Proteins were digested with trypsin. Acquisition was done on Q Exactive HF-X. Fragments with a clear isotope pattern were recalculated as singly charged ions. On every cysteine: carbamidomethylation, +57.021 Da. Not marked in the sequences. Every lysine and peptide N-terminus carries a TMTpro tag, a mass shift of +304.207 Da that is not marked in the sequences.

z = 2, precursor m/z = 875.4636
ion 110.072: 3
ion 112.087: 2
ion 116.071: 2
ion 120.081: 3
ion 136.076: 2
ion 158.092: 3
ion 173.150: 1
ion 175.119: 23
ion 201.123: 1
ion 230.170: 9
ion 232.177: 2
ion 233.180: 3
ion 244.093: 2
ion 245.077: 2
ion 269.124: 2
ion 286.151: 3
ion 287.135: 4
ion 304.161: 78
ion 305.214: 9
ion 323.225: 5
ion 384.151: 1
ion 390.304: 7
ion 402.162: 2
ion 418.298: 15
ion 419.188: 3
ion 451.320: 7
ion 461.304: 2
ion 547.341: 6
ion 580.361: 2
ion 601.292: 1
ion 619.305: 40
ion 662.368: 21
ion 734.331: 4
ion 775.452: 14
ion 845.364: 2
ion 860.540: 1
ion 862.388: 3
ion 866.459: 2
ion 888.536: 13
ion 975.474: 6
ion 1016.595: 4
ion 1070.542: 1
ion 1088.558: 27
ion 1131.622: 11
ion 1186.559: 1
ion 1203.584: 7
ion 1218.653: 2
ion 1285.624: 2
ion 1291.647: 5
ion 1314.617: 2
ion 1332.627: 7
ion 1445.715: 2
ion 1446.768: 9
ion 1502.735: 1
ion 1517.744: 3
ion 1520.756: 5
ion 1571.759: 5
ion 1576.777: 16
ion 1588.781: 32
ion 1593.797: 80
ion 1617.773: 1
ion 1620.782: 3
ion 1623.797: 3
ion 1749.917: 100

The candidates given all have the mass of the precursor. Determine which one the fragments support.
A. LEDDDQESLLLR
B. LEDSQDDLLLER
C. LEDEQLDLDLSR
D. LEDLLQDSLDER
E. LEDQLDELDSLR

Choice D, LEDLLQDSLDER.

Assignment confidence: firm, 99%
Peak assignments:
m/z 175.119: y(1) +R
m/z 304.161: y(2) +E
m/z 419.188: y(3) +D
m/z 619.305: y(5) +SL
m/z 734.331: y(6) +D
m/z 862.388: y(7) +Q
m/z 975.474: y(8) +L
m/z 1088.558: y(9) +L
m/z 1203.584: y(10) +D
m/z 1332.627: y(11) +E
m/z 418.298: b(1) +L
m/z 547.341: b(2) +E
m/z 662.368: b(3) +D
m/z 775.452: b(4) +L
m/z 888.536: b(5) +L
m/z 1016.595: b(6) +Q
m/z 1131.622: b(7) +D
m/z 1218.653: b(8) +S
m/z 1446.768: b(10) +LD
m/z 158.092: y(1)-NH3
m/z 286.151: y(2)-H2O
m/z 287.135: y(2)-NH3
m/z 402.162: y(3)-NH3
m/z 601.292: y(5)-H2O
m/z 845.364: y(7)-NH3
m/z 1070.542: y(9)-H2O
m/z 1186.559: y(10)-NH3
m/z 1314.617: y(11)-H2O
m/z 390.304: a(1)
m/z 860.540: a(5)
m/z 866.459: precursor-H2O++
m/z 1749.917: precursor
m/z 201.123: int SL
m/z 244.093: int QD
m/z 245.077: int ED
m/z 112.087: immonium R-NH3
m/z 305.214: intact tag